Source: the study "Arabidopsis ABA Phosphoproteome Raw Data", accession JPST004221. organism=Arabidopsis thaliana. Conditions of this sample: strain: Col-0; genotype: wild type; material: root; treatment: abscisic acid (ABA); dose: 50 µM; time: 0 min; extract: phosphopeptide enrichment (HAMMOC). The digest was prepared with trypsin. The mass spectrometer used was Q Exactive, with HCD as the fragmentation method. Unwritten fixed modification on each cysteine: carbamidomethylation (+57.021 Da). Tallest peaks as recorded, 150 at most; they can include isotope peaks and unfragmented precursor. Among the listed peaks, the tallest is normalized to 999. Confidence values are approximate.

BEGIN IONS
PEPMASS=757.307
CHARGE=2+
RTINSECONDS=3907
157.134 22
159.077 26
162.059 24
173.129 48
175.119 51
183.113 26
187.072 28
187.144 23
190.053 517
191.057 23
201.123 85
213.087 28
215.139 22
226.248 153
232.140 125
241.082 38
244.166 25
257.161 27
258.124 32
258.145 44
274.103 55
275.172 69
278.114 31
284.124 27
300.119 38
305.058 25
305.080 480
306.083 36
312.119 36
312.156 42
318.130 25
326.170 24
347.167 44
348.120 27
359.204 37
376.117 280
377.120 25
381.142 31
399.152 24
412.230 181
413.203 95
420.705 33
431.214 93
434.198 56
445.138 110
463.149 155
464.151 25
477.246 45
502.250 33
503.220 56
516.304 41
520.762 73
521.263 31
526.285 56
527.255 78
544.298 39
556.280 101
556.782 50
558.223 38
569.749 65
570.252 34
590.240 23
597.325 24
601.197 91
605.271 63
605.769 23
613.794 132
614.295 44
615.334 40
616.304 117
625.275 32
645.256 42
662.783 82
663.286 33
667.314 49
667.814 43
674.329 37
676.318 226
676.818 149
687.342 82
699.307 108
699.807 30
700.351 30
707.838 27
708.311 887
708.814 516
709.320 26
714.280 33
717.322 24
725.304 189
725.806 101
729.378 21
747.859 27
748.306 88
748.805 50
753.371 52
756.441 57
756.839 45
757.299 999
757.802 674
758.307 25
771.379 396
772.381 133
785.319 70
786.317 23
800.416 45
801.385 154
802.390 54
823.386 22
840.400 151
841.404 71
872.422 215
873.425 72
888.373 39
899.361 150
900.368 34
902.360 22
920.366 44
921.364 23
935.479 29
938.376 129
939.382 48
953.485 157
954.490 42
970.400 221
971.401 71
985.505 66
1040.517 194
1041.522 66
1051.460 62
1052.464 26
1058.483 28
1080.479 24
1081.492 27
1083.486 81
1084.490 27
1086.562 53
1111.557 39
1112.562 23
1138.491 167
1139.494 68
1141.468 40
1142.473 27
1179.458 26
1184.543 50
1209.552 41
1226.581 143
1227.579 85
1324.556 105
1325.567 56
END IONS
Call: [+42.0106]-M[+15.9949]DASLS[+79.9663]PFDHQK - very high
Elemental formula: C61H93N16O25PS
Intensity explained: 57%
Cleavages seen: 10 of 11
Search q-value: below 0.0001
Precursor neutral mass: 1512.599 Da
Residues whose order the peaks leave open: Q11-K12
Explained peaks: 708.311: prec-H3PO4²⁺ | 190.053: b1 | 708.814: prec-H3PO4²⁺ iso1 | 305.080: b2 | 771.379: y6 | 376.117: b3 | 1040.517: y9-H3PO4 | 725.304: prec-CH4SO²⁺ | 412.230: y3 | 1138.491: y9 | 953.485: y8-H3PO4 | 463.149: b4 | 840.400: y7-H3PO4 | 1226.581: y11-H3PO4 | 772.381: y6 iso1 | 613.794: y11-H3PO4²⁺ | 938.376: y7 | 445.138: b4-H2O | 1324.556: y11 | 725.806: prec-CH4SO²⁺ iso1 | 556.280: y10-H3PO4²⁺ | 748.306: prec-H2O²⁺ | 1227.579: y11-H3PO4 iso1 | 201.123: SL internal | 662.783: y11²⁺ | 527.255: y4 | 520.762: y9-H3PO4²⁺ | 841.404: y7-H3PO4 iso1 | 275.172: y2 | 1139.494: y9 iso1 | 1041.522: y9-H3PO4 iso1 | 569.749: y9²⁺ | 605.271: y10²⁺ | 1051.460: y8 | 1325.567: y11 iso1 | 274.103: DAS internal | 753.371: y6-H2O | 556.782: y10-H3PO4²⁺ iso1 | 748.805: prec-H2O²⁺ iso1 | 939.382: y7 iso1 | 173.129: SL-CO internal | 477.246: y8-H3PO4²⁺ | 258.145: y2-NH3 | 614.295: y11-H3PO4²⁺ iso1 | 920.366: y7-H2O | 645.256: b6-H3PO4 | 954.490: y8-H3PO4 iso1 | 1141.468: b10-H3PO4 | 1111.557: y10-H3PO4 | 558.223: b5-H2O | 241.082: b2-CH4SO | 674.329: y5 | 306.083: b2 iso1 | 312.119: b3-CH4SO | 570.252: y9²⁺ iso1 | 420.705: y7-H3PO4²⁺ | 663.286: y11²⁺ iso1 | 625.275: PFDHQ internal | 521.263: y9-H3PO4²⁺ iso1 | 187.072: DA internal | 348.120: a3 | 257.161: y2-H2O | 1142.473: b10-H3PO4 iso1 | 183.113: SL-H2O internal | 159.077: AS internal | 1052.464: y8 iso1 | 709.320: prec-H3PO4²⁺ iso2 | 464.151: b4 iso1 | 377.120: b3 iso1 | 399.152: b4-CH4SO | 162.059: a1 | 605.769: y10²⁺ iso1 | 191.057: b1 iso1 | 921.364: y7-H2O iso1 | 1112.562: y10-H3PO4 iso1